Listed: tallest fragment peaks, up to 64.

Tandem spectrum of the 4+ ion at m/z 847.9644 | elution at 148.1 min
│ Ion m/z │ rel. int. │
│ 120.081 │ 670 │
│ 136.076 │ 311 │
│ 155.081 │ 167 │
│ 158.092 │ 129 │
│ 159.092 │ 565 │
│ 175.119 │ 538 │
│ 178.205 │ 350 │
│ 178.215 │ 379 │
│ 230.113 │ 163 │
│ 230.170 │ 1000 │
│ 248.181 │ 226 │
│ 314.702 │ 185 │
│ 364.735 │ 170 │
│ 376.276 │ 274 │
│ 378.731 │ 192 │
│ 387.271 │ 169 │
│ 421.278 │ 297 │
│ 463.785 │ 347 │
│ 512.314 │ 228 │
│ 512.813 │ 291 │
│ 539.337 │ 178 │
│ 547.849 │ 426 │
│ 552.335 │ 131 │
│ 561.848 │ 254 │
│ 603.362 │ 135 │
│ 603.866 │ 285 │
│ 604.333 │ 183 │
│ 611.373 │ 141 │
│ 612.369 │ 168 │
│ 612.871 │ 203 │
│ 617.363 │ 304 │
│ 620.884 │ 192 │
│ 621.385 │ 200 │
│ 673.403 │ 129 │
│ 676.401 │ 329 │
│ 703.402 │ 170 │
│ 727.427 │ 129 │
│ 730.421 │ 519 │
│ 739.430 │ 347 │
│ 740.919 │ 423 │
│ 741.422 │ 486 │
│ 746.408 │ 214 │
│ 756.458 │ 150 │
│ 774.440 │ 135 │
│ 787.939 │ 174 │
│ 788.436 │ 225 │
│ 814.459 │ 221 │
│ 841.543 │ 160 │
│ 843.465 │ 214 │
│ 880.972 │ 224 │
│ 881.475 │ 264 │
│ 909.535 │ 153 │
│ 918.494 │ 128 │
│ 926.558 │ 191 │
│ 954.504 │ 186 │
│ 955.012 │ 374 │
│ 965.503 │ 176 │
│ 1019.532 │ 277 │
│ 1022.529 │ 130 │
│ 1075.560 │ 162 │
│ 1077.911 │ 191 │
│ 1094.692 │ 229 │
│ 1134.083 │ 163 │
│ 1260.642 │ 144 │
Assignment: (+229.16)-LREQIGPVTQEFWDNLEK(+229.16)ETEVLR as its M+1 isotope
Probability correct: 80%
Interpreted peaks: 175.119 (y(1)) | 387.271 (y(3)) | 617.363 (y(5)) | 746.408 (y(6)) | 552.335 (y(7)++) | 673.403 (y(9)++) | 730.421 (y(10)++) | 787.939 (y(11)++) | 880.972 (y(12)++) | 954.504 (y(13)++) | 314.702 (b(3)++) | 756.458 (b(4)) | 378.731 (b(4)++) | 926.558 (b(6)) | 463.785 (b(6)++) | 512.314 (b(7)++) | 561.848 (b(8)++) | 612.369 (b(9)++) | 676.401 (b(10)++) | 740.919 (b(11)++) | 814.459 (b(12)++) | 881.475 (b(18)+++) | 158.092 (y(1)-NH3) | 611.373 (b(3)-NH3) | 739.430 (b(4)-NH3) | 909.535 (b(6)-NH3) | 603.362 (b(9)-H2O++) | 1134.083 (b(17)-H2O++) | 843.465 (precursor-NH3++++) | 155.081 (GP internal) | 230.113 (TQ internal) | 120.081 (imm(F)) | 159.092 (imm(W)) | 230.170 (whole tag) | 512.813 (b(7)++ M+1) | 603.866 (b(9)-H2O++ M+1) | 612.871 (b(9)++ M+1) | 741.422 (b(11)++ M+1) | 788.436 (y(11)++ M+1) | 955.012 (y(13)++ M+1)

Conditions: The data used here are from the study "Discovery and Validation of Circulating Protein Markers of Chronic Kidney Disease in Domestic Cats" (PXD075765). Organism(s): Felis catus. Digest: trypsin. Measured on Orbitrap Fusion Lumos.